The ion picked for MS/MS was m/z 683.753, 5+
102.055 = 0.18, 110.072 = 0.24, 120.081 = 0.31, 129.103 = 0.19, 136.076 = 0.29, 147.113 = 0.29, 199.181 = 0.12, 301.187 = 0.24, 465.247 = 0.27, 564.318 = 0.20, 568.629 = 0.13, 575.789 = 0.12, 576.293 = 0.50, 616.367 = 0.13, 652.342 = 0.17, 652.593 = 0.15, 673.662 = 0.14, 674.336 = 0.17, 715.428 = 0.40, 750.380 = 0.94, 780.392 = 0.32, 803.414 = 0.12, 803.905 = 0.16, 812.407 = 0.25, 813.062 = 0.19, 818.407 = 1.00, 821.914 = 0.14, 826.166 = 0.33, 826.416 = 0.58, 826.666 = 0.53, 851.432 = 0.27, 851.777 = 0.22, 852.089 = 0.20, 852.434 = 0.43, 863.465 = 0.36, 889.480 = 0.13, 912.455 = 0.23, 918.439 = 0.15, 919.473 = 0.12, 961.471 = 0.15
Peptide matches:
- LGIRGSNTCEVHFENTRVPVENVLGEVGGGFK - toss-up
Neutral mass: 3413.729 Da
Explained peaks:
ion	m/z
E immonium	102.055
H immonium	110.072
F immonium	120.081
y1-H2O+	129.103
y1+	147.113
y5+	465.247
y6+	564.318
y8+	750.380
b21+++	780.392
b22+++	818.407
b23+++	851.432
y9+	863.465

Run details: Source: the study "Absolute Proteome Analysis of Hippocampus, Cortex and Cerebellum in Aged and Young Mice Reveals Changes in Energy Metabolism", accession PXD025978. organism=Mus musculus. Recorded for this sample: strain: C57BL/10J; extract: SDS lysate, MED FASP LysC and trypsin digest. The proteins had been digested by trypsin. Instrument: Q Exactive HF; fragmentation: HCD.